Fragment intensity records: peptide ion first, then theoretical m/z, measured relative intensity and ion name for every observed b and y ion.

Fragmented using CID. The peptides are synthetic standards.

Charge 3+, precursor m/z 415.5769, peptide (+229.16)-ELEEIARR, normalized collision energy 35
* 175.119 = 34 <y(1)+>
* 201.632 = 4 <y(3)++>
* 258.174 = 97 <y(4)++>
* 322.696 = 100 <y(5)++>
* 331.220 = 9 <y(2)+>
* 359.213 = 22 <b(1)+>
* 387.217 = 6 <y(6)++>
* 402.257 = 33 <y(3)+>
* 443.759 = 24 <y(7)++>
* 472.297 = 36 <b(2)+>
* 515.341 = 7 <y(4)+>
* 535.806 = 70 <b(7)++>
* 601.339 = 72 <b(3)+>
* 644.384 = 1 <y(5)+>
* 730.382 = 61 <b(4)+>
* 843.466 = 4 <b(5)+>
* 914.503 = 4 <b(6)+>

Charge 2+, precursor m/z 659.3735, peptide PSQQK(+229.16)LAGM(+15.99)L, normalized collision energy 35
* 279.137 = 9 <y(2)+>
* 313.151 = 7 <b(3)+>
* 336.159 = 14 <y(3)+>
* 399.737 = 14 <b(5)++>
* 407.196 = 11 <y(4)+>
* 439.273 = 2 <y(6)++>
* 441.209 = 9 <b(4)+>
* 456.279 = 19 <b(6)++>
* 491.798 = 45 <b(7)++>
* 503.302 = 4 <y(7)++>
* 520.280 = 27 <y(5)+>
* 567.331 = 8 <y(8)++>
* 593.826 = 100 <b(9)++>
* 798.467 = 35 <b(5)+>
* 877.538 = 14 <y(6)+>
* 911.551 = 42 <b(6)+>
* 982.588 = 48 <b(7)+>
* 1005.596 = 9 <y(7)+>
* 1039.610 = 10 <b(8)+>
* 1133.655 = 2 <y(8)+>

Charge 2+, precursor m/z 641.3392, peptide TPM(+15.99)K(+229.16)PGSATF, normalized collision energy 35
* 267.134 = 5 <y(2)+>
* 338.171 = 1 <y(3)+>
* 346.143 = 1 <b(3)+>
* 400.731 = 2 <b(5)++>
* 425.203 = 1 <y(4)+>
* 429.241 = 3 <b(6)++>
* 468.771 = 3 <y(7)++>
* 472.757 = 6 <b(7)++>
* 508.276 = 20 <b(8)++>
* 542.289 = 13 <y(8)++>
* 558.800 = 57 <b(9)++>
* 579.277 = 100 <y(6)+>
* 590.815 = 35 <y(9)++>
* 703.401 = 81 <b(4)+>
* 857.475 = 3 <b(6)+>
* 936.535 = 17 <y(7)+>
* 944.507 = 3 <b(7)+>
* 1015.544 = 7 <b(8)+>
* 1083.571 = 5 <y(8)+>

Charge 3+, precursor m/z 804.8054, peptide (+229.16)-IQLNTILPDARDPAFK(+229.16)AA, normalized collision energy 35
* 343.254 = 10 <b(1)+>
* 471.313 = 5 <b(2)+>
* 518.350 = 3 <y(3)+>
* 552.822 = 3 <y(8)++>
* 584.397 = 3 <b(3)+>
* 588.340 = 100 <y(9)++>
* 665.418 = 4 <y(4)+>
* 694.380 = 3 <y(11)++>
* 698.440 = 5 <b(4)+>
* 732.940 = 2 <b(11)++>
* 736.456 = 1 <y(5)+>
* 750.922 = 5 <y(12)++>
* 790.454 = 20 <b(12)++>
* 833.508 = 33 <y(6)+>
* 857.988 = 3 <y(14)++>
* 874.499 = 1 <b(14)++>
* 912.572 = 10 <b(6)+>
* 915.010 = 4 <y(15)++>
* 948.033 = 1 <b(15)++>
* 948.535 = 6 <y(7)+>
* 971.552 = 6 <y(16)++>
* 1025.656 = 16 <b(7)+>
* 1035.581 = 13 <y(17)++>
* 1175.673 = 2 <y(9)+>
* 1237.735 = 38 <b(9)+>
* 1387.753 = 2 <y(11)+>

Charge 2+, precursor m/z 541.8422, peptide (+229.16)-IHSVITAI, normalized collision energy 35
* 203.139 = 3 <y(2)+>
* 304.187 = 10 <y(3)+>
* 333.710 = 9 <b(4)++>
* 343.254 = 2 <b(1)+>
* 390.252 = 29 <b(5)++>
* 417.271 = 9 <y(4)+>
* 440.776 = 53 <b(6)++>
* 476.295 = 100 <b(7)++>
* 480.313 = 5 <b(2)+>
* 567.345 = 3 <b(3)+>
* 666.414 = 22 <b(4)+>
* 779.498 = 50 <b(5)+>
* 880.545 = 7 <b(6)+>

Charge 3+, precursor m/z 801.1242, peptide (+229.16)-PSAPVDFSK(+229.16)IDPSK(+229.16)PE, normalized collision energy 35
* 414.255 = 14 <b(2)+>
* 485.292 = 25 <b(3)+>
* 602.371 = 5 <y(3)+>
* 681.413 = 11 <b(5)+>
* 686.416 = 5 <y(8)++>
* 689.403 = 5 <y(4)+>
* 694.403 = 25 <b(9)++>
* 750.945 = 9 <b(10)++>
* 786.456 = 100 <y(5)+>
* 803.466 = 5 <y(10)++>
* 808.458 = 86 <b(11)++>
* 860.980 = 2 <y(11)++>
* 901.483 = 11 <y(6)+>
* 943.509 = 5 <b(7)+>
* 959.040 = 25 <y(13)++>
* 994.559 = 5 <y(14)++>
* 1014.567 = 5 <y(7)+>
* 1030.541 = 2 <b(8)+>
* 1387.799 = 5 <b(9)+>
* 1458.857 = 7 <y(9)+>
* 1615.910 = 2 <b(11)+>

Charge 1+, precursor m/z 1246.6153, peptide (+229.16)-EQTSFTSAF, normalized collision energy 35
* 359.213 = 4 <b(1)+>
* 487.271 = 15 <b(2)+>
* 588.319 = 17 <b(3)+>
* 675.351 = 34 <b(4)+>
* 822.419 = 47 <b(5)+>
* 888.410 = 2 <y(8)+>
* 923.467 = 67 <b(6)+>
* 1010.499 = 60 <b(7)+>
* 1081.536 = 100 <b(8)+>

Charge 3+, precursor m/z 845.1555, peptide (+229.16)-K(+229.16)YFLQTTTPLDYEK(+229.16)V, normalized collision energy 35
* 294.218 = 1 <b(1)++>
* 375.749 = 3 <b(2)++>
* 441.742 = 1 <y(5)++>
* 449.284 = 9 <b(3)++>
* 475.344 = 14 <y(2)+>
* 505.826 = 10 <b(4)++>
* 546.811 = 16 <y(7)++>
* 569.855 = 41 <b(5)++>
* 587.428 = 3 <b(1)+>
* 597.334 = 8 <y(8)++>
* 604.387 = 12 <y(3)+>
* 620.379 = 33 <b(6)++>
* 647.858 = 2 <y(9)++>
* 670.903 = 40 <b(7)++>
* 698.382 = 6 <y(10)++>
* 721.426 = 77 <b(8)++>
* 750.491 = 9 <b(2)+>
* 762.411 = 3 <y(11)++>
* 767.450 = 38 <y(4)+>
* 769.953 = 5 <b(9)++>
* 826.495 = 31 <b(10)++>
* 882.477 = 26 <y(5)+>
* 884.008 = 30 <b(11)++>
* 892.488 = 2 <y(13)++>
* 897.560 = 5 <b(3)+>
* 965.540 = 8 <b(12)++>
* 974.019 = 1 <y(14)++>
* 995.561 = 12 <y(6)+>
* 1010.644 = 8 <b(4)+>
* 1030.061 = 7 <b(13)++>
* 1092.614 = 100 <y(7)+>
* 1138.703 = 5 <b(5)+>
* 1193.661 = 16 <y(8)+>
* 1239.750 = 3 <b(6)+>
* 1294.709 = 9 <y(9)+>
* 1340.798 = 3 <b(7)+>
* 1395.757 = 4 <y(10)+>
* 1441.846 = 10 <b(8)+>
* 1523.815 = 1 <y(11)+>
* 1636.900 = 1 <y(12)+>

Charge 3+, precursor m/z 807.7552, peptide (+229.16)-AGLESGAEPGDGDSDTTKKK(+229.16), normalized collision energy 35
* 301.207 = 3 <b(1)+>
* 316.736 = 2 <y(3)++>
* 358.229 = 4 <b(2)+>
* 367.260 = 1 <y(4)++>
* 376.276 = 11 <y(1)+>
* 417.784 = 56 <y(5)++>
* 471.313 = 9 <b(3)+>
* 475.298 = 2 <y(6)++>
* 504.371 = 2 <y(2)+>
* 518.814 = 70 <y(7)++>
* 576.327 = 5 <y(8)++>
* 600.355 = 15 <b(4)+>
* 604.838 = 100 <y(9)++>
* 632.466 = 2 <y(3)+>
* 662.351 = 7 <y(10)++>
* 687.387 = 8 <b(5)+>
* 690.862 = 6 <y(11)++>
* 733.513 = 10 <y(4)+>
* 739.388 = 91 <y(12)++>
* 744.409 = 8 <b(6)+>
* 815.446 = 10 <b(7)+>
* 834.561 = 8 <y(5)+>
* 839.428 = 4 <y(14)++>
* 867.939 = 11 <y(15)++>
* 911.455 = 21 <y(16)++>
* 944.489 = 48 <b(8)+>
* 949.588 = 1 <y(6)+>
* 959.447 = 1 <b(18)++>
* 975.976 = 4 <y(17)++>
* 1023.495 = 5 <b(19)++>
* 1032.518 = 4 <y(18)++>
* 1036.620 = 5 <y(7)+>
* 1041.541 = 1 <b(9)+>
* 1061.029 = 10 <y(19)++>
* 1098.563 = 3 <b(10)+>
* 1151.647 = 2 <y(8)+>
* 1208.668 = 3 <y(9)+>
* 1213.590 = 44 <b(11)+>
* 1270.611 = 2 <b(12)+>
* 1323.695 = 2 <y(10)+>
* 1380.717 = 1 <y(11)+>
* 1385.638 = 15 <b(13)+>
* 1477.770 = 4 <y(12)+>
* 1587.697 = 11 <b(15)+>

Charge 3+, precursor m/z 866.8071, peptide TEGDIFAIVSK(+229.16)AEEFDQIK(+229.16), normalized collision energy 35
* 288.119 = 2 <b(3)+>
* 376.276 = 81 <y(1)+>
* 403.146 = 6 <b(4)+>
* 489.360 = 53 <y(2)+>
* 504.782 = 4 <y(6)++>
* 516.230 = 9 <b(5)+>
* 569.303 = 4 <y(7)++>
* 604.822 = 15 <y(8)++>
* 617.418 = 34 <y(3)+>
* 663.298 = 13 <b(6)+>
* 695.893 = 13 <b(11)++>
* 731.411 = 45 <b(12)++>
* 732.445 = 43 <y(4)+>
* 734.336 = 17 <b(7)+>
* 783.451 = 30 <y(9)++>
* 795.932 = 32 <b(13)++>
* 826.967 = 79 <y(10)++>
* 847.420 = 74 <b(8)+>
* 860.454 = 9 <b(14)++>
* 876.501 = 55 <y(11)++>
* 879.514 = 26 <y(5)+>
* 933.043 = 45 <y(12)++>
* 933.988 = 23 <b(15)++>
* 946.488 = 17 <b(9)+>
* 968.561 = 55 <y(13)++>
* 991.501 = 26 <b(16)++>
* 1008.556 = 32 <y(6)+>
* 1033.520 = 15 <b(10)+>
* 1042.096 = 72 <y(14)++>
* 1055.531 = 57 <b(17)++>
* 1098.638 = 23 <y(15)++>
* 1112.073 = 100 <b(18)++>
* 1137.599 = 25 <y(7)+>
* 1156.151 = 2 <y(16)++>
* 1184.662 = 42 <y(17)++>
* 1208.636 = 51 <y(8)+>
* 1249.183 = 2 <y(18)++>
* 1390.778 = 11 <b(11)+>
* 1461.815 = 6 <b(12)+>